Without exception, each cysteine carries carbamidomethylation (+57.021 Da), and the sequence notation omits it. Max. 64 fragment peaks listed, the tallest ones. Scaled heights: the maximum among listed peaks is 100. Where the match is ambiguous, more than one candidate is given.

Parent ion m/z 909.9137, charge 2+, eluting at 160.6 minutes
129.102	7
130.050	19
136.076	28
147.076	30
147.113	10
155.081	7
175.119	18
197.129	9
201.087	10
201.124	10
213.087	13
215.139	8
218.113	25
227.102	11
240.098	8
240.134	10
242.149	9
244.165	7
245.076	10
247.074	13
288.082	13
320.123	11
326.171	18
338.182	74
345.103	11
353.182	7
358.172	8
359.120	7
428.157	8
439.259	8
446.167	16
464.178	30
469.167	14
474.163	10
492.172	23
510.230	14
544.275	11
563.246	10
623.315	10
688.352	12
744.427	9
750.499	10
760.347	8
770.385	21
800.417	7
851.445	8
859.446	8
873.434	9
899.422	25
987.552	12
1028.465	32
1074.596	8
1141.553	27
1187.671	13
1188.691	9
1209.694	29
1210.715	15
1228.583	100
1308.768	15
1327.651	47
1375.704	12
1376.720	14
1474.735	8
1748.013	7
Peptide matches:
1. N(deam)GDGFVSLEEFLGDYR, probability 95%
PTMs: deamidation on N1 | Precursor mass error: +1.1 ppm | Intensity explained: 49% | Bond coverage: 12 of 15 | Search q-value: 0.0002 | Organism: Mus musculus | Measured neutral mass: 1817.813 Da | Order taken from the database: N1-D3, G13-D14
Marked peaks:
1228.583	y10
338.182	y2
1327.651	y11
1028.465	y8
464.178	a5
136.076	Imm-Y
1141.553	y9
899.422	y7
492.172	b5
770.385	y6
175.119	y1
510.230	y4
288.082	b3
345.103	b4
320.123	int DGF
623.315	y5
201.124	int SL
474.163	b5-H2O

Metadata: This sample is of Mus musculus origin. Sample details: material: whole brain; genotype: microglia-specific Grb2 knockout (Cx3cr1-Cre Grb2 fl/fl); health: hydrocephalus. Cleaved with trypsin. Run on Q Exactive Plus, fragmented with HCD.